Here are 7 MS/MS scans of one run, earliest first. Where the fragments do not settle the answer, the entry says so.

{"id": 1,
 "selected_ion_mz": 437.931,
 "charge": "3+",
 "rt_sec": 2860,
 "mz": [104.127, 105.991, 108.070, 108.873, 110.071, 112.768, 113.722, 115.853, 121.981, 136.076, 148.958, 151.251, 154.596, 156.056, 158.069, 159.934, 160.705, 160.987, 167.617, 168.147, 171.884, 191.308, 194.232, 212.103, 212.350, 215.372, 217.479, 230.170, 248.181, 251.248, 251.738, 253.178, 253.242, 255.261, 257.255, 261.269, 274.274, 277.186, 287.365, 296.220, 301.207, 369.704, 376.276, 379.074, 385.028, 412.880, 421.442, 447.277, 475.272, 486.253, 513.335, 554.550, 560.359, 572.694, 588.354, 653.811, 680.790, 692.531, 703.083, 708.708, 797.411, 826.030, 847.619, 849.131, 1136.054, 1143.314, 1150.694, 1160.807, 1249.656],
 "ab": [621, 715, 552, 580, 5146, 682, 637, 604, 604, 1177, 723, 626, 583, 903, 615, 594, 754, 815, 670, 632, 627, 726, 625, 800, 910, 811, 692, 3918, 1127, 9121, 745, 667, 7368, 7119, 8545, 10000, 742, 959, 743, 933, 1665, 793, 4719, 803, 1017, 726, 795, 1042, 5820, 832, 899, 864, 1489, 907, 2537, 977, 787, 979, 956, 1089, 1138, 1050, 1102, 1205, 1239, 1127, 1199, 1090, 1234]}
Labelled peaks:
b3: 475.272
immonium H: 110.071
y1: 376.276
cleaved tag: 230.170
b4: 588.354
b1: 301.207
a4: 560.359
a3: 447.277
y2: 513.335
Ranking:
1) [TMT6plex]-ASSLPNHK[TMT6plex] 65%
Precursor neutral mass: 1310.771 Da

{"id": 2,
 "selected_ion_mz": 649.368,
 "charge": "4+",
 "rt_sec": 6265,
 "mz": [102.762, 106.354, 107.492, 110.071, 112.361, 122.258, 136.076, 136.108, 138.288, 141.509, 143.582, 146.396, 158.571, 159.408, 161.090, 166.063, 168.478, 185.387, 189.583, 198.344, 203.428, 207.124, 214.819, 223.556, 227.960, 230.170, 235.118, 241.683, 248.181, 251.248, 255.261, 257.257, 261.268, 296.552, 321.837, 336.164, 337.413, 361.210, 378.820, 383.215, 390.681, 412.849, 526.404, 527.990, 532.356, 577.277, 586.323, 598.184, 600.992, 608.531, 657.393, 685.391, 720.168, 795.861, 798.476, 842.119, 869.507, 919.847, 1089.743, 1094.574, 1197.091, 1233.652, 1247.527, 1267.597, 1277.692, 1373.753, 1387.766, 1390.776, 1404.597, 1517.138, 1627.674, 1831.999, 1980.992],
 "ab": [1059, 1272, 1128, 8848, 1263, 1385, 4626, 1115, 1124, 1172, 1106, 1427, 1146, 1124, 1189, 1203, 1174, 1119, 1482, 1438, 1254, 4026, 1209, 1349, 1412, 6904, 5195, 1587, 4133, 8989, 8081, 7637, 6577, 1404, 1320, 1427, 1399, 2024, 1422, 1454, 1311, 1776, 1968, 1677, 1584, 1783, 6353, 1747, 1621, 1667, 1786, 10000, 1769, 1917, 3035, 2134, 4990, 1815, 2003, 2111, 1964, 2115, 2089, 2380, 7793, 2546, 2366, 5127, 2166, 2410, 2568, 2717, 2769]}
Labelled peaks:
b4: 685.391
immonium H: 110.071
y10: 1277.692
cleaved tag: 230.170
b3: 586.323
y11: 1390.776
b6: 869.507
b5: 798.476
y11-NH3: 1373.753
b1: 361.210
a4: 657.393
internal TPH: 336.164
Ranking:
1) [TMT6plex]-MPQVLATPHLGASTTEAQK[TMT6plex]R 90%
Calculated monoisotopic mass: 2593.4416 Da
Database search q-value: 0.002
Precursor neutral mass: 2593.443 Da

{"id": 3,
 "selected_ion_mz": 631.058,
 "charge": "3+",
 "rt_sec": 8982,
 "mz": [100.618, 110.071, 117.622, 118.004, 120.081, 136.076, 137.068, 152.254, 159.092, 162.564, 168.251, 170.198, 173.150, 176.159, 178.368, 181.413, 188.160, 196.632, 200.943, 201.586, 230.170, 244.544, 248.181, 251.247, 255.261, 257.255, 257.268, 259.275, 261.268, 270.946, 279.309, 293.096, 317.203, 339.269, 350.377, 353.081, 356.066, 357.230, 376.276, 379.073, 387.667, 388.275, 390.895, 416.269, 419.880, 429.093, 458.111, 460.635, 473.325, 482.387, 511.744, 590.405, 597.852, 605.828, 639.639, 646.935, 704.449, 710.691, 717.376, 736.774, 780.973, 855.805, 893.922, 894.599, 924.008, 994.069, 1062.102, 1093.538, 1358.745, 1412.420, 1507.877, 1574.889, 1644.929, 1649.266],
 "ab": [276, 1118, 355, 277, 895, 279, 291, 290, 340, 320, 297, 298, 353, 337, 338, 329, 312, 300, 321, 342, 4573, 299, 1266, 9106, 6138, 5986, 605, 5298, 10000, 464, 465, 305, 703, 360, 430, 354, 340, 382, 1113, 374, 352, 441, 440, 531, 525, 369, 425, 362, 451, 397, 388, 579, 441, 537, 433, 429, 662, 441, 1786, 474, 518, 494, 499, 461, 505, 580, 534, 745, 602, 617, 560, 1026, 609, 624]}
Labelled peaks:
cleaved tag: 230.170
b4: 717.376
y1: 376.276
b1: 317.203
y4: 704.449
y3: 590.405
b2: 416.269
a2: 388.275
immonium W: 159.092
Ranking:
1) [TMT6plex]-SVWDK[TMT6plex]LNTLK[TMT6plex] 75%
Precursor neutral mass: 1890.152 Da

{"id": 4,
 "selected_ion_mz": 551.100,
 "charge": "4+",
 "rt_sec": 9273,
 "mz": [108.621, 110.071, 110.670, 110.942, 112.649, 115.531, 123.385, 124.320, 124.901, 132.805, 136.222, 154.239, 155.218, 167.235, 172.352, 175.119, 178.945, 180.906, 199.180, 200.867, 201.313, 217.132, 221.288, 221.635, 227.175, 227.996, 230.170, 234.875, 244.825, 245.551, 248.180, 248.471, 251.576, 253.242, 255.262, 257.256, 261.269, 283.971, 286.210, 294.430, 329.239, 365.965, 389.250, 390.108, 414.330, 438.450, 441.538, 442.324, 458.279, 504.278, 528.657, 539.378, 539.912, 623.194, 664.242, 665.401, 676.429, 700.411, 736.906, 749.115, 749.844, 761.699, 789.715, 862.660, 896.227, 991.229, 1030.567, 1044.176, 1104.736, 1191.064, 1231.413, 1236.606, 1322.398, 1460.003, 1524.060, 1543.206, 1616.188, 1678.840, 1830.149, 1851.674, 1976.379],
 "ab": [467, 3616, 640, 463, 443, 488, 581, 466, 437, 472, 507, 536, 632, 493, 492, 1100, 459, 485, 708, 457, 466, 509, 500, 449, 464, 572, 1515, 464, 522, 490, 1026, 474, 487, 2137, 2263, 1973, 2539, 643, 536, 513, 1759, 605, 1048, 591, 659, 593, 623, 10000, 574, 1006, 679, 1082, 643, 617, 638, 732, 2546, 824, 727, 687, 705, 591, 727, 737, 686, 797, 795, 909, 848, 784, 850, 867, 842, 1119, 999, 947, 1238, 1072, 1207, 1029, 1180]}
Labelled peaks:
b2: 442.324
immonium H: 110.071
b4: 676.429
b1: 329.239
cleaved tag: 230.170
y1: 175.119
b3: 539.378
y3: 389.250
y4: 504.278
a2: 414.330
Ranking:
1) [TMT6plex]-VIPHILLPIK[TMT6plex]DDITR 80%
Precursor neutral mass: 2200.371 Da

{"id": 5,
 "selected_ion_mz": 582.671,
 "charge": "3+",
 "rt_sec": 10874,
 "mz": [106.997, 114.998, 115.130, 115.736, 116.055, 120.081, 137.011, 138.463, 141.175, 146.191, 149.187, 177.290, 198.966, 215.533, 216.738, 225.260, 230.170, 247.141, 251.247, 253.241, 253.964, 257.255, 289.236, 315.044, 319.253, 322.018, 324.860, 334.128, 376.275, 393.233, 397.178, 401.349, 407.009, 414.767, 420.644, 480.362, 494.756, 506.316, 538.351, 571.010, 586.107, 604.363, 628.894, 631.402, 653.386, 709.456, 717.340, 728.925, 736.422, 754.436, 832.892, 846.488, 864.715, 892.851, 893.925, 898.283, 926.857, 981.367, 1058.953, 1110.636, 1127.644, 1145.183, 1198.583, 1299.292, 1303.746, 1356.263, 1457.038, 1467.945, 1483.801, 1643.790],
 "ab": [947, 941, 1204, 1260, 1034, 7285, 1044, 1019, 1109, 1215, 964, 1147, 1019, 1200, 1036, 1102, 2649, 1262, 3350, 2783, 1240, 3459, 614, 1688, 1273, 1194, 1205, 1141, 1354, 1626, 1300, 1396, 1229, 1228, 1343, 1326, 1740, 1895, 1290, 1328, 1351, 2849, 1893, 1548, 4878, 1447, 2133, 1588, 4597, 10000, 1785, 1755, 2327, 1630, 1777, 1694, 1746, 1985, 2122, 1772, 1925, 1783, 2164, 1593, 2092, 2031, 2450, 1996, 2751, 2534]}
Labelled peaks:
b4: 754.436
immonium F: 120.081
b3: 653.386
b4-H2O: 736.422
y3: 604.363
cleaved tag: 230.170
b2: 506.316
b1: 393.233
y1: 376.275
Ranking:
1) [TMT6plex]-YIFTIFQNNK[TMT6plex] 75%
Precursor neutral mass: 1744.991 Da

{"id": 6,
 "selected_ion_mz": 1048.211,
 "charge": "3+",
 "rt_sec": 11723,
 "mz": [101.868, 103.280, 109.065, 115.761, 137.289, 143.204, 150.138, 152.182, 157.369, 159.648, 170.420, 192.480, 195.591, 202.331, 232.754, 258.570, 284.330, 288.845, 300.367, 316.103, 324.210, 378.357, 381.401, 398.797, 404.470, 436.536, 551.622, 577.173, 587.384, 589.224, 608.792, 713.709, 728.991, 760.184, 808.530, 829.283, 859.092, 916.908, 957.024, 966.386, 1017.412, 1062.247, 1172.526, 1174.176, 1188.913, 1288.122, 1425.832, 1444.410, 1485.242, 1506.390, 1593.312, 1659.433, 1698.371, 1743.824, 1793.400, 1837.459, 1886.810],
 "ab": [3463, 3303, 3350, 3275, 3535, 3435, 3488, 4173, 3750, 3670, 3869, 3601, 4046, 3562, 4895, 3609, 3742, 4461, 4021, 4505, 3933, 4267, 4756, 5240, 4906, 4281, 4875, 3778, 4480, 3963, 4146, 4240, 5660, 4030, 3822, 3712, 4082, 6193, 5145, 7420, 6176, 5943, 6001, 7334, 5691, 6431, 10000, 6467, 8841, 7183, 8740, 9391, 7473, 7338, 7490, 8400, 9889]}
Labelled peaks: none
Ranking: unknown
Precursor neutral mass: 3141.611 Da

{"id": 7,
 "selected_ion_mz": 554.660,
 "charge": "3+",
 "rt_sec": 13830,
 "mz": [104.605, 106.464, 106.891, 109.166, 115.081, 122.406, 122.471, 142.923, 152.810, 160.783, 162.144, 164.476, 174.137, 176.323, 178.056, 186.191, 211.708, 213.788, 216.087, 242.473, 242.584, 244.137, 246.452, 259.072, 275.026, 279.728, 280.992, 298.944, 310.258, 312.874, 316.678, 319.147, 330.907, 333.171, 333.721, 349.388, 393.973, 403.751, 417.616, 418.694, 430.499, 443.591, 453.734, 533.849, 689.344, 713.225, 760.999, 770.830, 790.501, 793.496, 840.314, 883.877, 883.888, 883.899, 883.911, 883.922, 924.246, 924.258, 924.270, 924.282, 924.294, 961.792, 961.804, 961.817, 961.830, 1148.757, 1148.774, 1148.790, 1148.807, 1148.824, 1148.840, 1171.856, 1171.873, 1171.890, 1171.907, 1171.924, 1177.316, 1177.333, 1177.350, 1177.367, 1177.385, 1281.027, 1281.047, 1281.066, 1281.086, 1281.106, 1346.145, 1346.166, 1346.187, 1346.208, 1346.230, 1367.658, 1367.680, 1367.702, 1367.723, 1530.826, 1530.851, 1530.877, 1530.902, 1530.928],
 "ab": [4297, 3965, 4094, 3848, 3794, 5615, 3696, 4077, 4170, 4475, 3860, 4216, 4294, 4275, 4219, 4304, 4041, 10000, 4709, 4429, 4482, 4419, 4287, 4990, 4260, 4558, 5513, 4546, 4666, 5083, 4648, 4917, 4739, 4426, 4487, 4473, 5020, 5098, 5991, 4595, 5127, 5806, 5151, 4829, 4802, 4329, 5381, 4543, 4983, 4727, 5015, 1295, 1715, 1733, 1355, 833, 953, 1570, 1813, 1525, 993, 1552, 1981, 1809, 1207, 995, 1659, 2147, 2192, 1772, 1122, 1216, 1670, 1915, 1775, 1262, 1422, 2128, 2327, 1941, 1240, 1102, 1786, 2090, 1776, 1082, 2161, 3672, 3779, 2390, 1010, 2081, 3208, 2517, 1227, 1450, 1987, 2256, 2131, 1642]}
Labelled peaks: none
Ranking: none found
Precursor neutral mass: 1660.958 Da

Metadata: The sample was obtained from Mytilus galloprovincialis. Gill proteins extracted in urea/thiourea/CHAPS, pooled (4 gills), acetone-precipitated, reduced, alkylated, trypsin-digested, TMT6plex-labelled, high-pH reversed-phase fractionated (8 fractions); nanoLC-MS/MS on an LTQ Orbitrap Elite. The sample: run type: fraction series; material: gills; mixed conditions: control, solvent control (acetone) and TDCPP 10 µg/L at 7 and 28 days; extract: high pH reversed-phase peptide fraction; fraction: fraction 8. The digesting enzyme was trypsin. The mass spectrometer used for acquisition was LTQ Orbitrap Elite.